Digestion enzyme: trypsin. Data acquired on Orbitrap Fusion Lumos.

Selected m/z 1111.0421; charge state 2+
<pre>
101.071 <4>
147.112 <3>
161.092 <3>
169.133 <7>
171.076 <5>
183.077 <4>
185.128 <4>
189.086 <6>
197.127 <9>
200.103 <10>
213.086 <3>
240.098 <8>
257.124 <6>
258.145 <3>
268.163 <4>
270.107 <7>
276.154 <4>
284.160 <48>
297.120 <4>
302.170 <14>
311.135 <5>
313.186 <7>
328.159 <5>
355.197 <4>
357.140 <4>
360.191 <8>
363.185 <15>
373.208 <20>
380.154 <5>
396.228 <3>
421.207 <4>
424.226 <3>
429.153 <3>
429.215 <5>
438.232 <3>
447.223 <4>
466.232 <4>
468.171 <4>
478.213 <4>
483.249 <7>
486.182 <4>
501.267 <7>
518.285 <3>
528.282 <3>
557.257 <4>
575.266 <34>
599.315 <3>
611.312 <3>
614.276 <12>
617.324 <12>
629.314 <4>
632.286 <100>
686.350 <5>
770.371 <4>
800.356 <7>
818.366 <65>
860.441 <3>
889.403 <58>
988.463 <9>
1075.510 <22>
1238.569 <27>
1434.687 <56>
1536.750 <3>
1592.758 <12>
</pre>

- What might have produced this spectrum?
  STLAQQGTPVYSVAWGPDSEK
P(correct): 0.99

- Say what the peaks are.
  147.112 (y(1)); 276.154 (y(2)); 363.185 (y(3)); 478.213 (y(4)); 575.266 (y(5)); 632.286 (y(6)); 818.366 (y(7)); 889.403 (y(8)); 988.463 (y(9)); 1075.510 (y(10)); 1238.569 (y(11)); 1434.687 (y(13)); 1592.758 (y(15)); 189.086 (b(2)); 302.170 (b(3)); 373.208 (b(4)); 501.267 (b(5)); 686.350 (b(7)); 258.145 (y(2)-18); 557.257 (y(5)-18); 614.276 (y(6)-18); 800.356 (y(7)-18); 171.076 (b(2)-18); 284.160 (b(3)-18); 355.197 (b(4)-18); 611.312 (b(6)-18); 770.371 (b(8)-17); 161.092 (a(2)); 169.133 (internal PV-28); 185.128 (internal LA); 197.127 (internal PV); 200.103 (internal AQ); 213.086 (internal PD); 257.124 (internal QQ); 270.107 (internal GPD); 313.186 (internal LAQ); 328.159 (internal AQQ); 357.140 (internal GPDS); 360.191 (internal PVY); 421.207 (internal YSVA); 447.223 (internal PVYS); 617.324 (internal PVYSVA); 101.071 (imm. Q)

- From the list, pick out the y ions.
  y1, y2, y3, y4, y5, y6, y7, y8, y9, y10, y11, y13 and y15.

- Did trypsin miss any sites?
  Missed cleavages: none.

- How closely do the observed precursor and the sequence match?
  Calculated m/z 1111.0422 implies an error of -0.1 ppm.

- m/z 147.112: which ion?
  The annotation at m/z 147.112 is y(1), which stands for the last residue (K), charge 1+.